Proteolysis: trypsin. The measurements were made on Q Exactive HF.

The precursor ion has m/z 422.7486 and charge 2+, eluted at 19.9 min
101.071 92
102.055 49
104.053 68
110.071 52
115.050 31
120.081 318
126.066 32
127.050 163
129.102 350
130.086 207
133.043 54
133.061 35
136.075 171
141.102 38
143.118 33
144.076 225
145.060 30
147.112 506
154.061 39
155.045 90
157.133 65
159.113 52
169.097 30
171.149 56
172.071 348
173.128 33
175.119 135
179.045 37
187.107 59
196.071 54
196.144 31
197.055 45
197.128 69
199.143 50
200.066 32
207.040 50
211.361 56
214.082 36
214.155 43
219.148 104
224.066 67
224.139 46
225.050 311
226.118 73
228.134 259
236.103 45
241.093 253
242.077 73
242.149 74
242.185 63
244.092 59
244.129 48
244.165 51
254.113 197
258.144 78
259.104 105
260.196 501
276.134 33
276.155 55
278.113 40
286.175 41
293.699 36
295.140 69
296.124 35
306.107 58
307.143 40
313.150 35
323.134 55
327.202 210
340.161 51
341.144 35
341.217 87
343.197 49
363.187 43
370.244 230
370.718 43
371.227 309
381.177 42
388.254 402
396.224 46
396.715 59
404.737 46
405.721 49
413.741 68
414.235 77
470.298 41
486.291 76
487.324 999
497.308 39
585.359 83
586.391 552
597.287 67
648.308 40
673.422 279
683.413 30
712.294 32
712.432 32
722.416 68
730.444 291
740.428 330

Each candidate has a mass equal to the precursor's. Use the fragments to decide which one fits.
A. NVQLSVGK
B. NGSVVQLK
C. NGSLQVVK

Result: B, NGSVVQLK.

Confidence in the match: firm
Peak annotations: 101.07 (Q immonium) | 127.05 (internal GS-H2O) | 129.10 (y1-H2O) | 130.09 (y1-NH3) | 144.08 (a2) | 145.06 (internal GS) | 147.11 (y1) | 154.06 (b2-H2O) | 155.05 (b2-NH3) | 159.11 (internal SV-CO) | 169.10 (internal SV-H2O) | 171.15 (internal VV-CO) | 172.07 (b2) | 187.11 (internal SV) | 199.14 (internal VV) | 214.16 (internal QL-CO) | 226.12 (internal GSV-H2O) | 228.13 (internal VQ) | 241.09 (b3-H2O) | 242.08 (b3-NH3) | 242.15 (internal QL) | 242.19 (y2-H2O) | 244.13 (internal GSV) | 244.17 (y4 2+) | 259.10 (b3) | 260.20 (y2) | 286.18 (internal SVV) | 293.70 (y5 2+) | 327.20 (internal VVQ) | 340.16 (b4-H2O) | 341.14 (b4-NH3) | 341.22 (internal VQL) | 343.20 (internal GSVV) | 370.24 (y3-H2O) | 371.23 (y3-NH3) | 388.25 (y3) | 413.74 (parent-H2O 2+) | 414.24 (parent-NH3 2+) | 470.30 (y4-NH3) | 487.32 (y4) | 586.39 (y5) | 673.42 (y6) | 712.43 (y7-H2O) | 730.44 (y7)